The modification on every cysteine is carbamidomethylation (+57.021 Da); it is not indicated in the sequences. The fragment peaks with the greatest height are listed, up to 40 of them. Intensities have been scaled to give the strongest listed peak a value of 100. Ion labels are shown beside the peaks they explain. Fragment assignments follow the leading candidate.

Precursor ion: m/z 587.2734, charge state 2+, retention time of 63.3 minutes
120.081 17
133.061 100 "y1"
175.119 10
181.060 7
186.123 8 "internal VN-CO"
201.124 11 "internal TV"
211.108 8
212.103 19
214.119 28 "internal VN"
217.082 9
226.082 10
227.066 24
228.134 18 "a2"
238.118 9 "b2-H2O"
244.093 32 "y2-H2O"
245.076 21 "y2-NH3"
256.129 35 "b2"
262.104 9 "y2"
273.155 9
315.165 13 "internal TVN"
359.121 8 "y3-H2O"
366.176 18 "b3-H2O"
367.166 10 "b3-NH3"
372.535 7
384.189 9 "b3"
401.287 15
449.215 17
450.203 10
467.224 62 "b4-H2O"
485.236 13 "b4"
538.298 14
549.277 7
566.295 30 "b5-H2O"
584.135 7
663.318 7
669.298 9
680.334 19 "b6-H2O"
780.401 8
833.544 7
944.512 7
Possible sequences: {"[+27.9949]-NLQTVNVDEN": "high, 85%"}
Modified residues: formylation on the N-terminus
Chemical formula: C47H76N14O21
Calculated monoisotopic mass: 1172.5309 Da
Precursor error: +1.1 ppm
Intensity explained: 66%
Cleavages seen: 5 of 9
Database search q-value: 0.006
From protein: Large ribosomal subunit protein eL31 (Rpl31, P62900)
Location: 116-125
Protein's organism: Mus musculus
Order not shown by the fragments: N1-L2, V5-D8

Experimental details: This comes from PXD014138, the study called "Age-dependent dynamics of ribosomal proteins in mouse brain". The sample was prepared from Mus musculus. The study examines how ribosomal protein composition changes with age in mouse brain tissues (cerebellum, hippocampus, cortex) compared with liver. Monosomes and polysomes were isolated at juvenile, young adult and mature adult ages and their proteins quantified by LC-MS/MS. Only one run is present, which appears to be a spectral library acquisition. Experimental condition: strain: CD-1 IGS. The peptides result from digestion with trypsin. The data come from Orbitrap Fusion.